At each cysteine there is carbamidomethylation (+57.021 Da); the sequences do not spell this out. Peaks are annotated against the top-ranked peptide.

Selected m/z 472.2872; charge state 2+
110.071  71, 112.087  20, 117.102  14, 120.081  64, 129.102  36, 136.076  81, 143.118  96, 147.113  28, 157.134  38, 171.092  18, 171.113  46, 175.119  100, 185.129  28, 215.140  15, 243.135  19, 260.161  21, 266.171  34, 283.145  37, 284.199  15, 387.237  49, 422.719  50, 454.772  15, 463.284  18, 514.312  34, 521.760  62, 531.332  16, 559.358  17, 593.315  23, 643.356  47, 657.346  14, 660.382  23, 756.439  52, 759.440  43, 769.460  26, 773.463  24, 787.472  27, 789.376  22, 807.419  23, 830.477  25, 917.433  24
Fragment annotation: R-NH3 immonium at 112.087 | F immonium at 120.081 | a2 at 157.134 | y1 at 175.119 | b2 at 185.129 | b3 at 284.199 | parent-H2O^2+ at 463.284 | y6-NH3 at 643.356 | y6 at 660.382 | y7 at 759.440 | b8 at 769.460 | y8 at 830.477
Ranked matches:
- IAVIGPFAR: 40%
- IAAETVLAR: 20%
- GILESLRR: 20%
Precursor neutral mass: 942.560 Da

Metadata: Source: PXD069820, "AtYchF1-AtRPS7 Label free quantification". Sample source (organism): Arabidopsis thaliana. Total protein from 11-day-old whole seedlings, chloroform-methanol precipitation, urea lysis, DTT/iodoacetamide, overnight tryptic digestion, C18 desalting; label-free LC-MS/MS on an Orbitrap Fusion Lumos. Proteolytic enzyme: trypsin. These are HCD spectra acquired on Orbitrap Fusion Lumos.